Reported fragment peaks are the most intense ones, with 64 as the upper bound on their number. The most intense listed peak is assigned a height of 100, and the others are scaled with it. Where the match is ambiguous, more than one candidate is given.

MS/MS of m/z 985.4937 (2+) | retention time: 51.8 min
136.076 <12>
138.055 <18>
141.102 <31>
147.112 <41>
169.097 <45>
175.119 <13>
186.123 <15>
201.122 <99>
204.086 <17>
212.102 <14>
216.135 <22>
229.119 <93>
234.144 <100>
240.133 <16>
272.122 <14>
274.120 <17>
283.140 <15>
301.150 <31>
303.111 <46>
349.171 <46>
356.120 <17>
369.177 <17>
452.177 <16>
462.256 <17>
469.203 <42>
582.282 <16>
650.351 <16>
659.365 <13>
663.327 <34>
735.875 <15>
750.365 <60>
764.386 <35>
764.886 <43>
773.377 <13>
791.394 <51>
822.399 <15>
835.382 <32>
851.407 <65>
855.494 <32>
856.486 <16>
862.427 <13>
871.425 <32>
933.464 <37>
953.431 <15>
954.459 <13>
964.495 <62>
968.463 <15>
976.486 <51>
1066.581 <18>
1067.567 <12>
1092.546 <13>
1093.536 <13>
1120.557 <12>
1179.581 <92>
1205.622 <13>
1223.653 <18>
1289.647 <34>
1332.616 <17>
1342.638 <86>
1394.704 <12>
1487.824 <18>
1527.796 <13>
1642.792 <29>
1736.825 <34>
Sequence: DIVDGKYSQLTSSNLDSK - 99%
Mods: none; Calculated mass: 1968.9640 Da; Precursor mass error: +4.5 ppm; Intensity explained: 64%; Neutral mass: 1968.973 Da
Peak labels:
* 234.144 = y2
* 201.122 = a2
* 229.119 = b2
* 1179.581 = y11
* 1342.638 = y12
* 851.407 = y8
* 964.495 = y9
* 750.365 = y7
* 976.486 = prec-H2O++
* 791.394 = b7
* 349.171 = y3
* 764.886 = y14++ 13C
* 147.112 = y1
* 764.386 = y14++
* 1736.825 = b16
* 1289.647 = b12-H2O
* 663.327 = y6
* 871.425 = y16++
* 301.150 = DGK internal
* 1642.792 = y15
* 216.135 = y2-H2O
* 462.256 = y4
* 735.875 = y13++
* 186.123 = GK internal
* 272.122 = VDG internal
* 862.427 = y16-H2O++
* 1092.546 = y10
* 773.377 = b7-H2O
* 136.076 = immonium Y

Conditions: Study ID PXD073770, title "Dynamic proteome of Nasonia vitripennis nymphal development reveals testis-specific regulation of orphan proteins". Species: Nasonia vitripennis. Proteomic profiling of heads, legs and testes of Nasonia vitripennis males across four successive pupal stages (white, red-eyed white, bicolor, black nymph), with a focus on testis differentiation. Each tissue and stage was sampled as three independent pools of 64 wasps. Protein digestion was performed with trypsin. Instrument used: Q Exactive HF.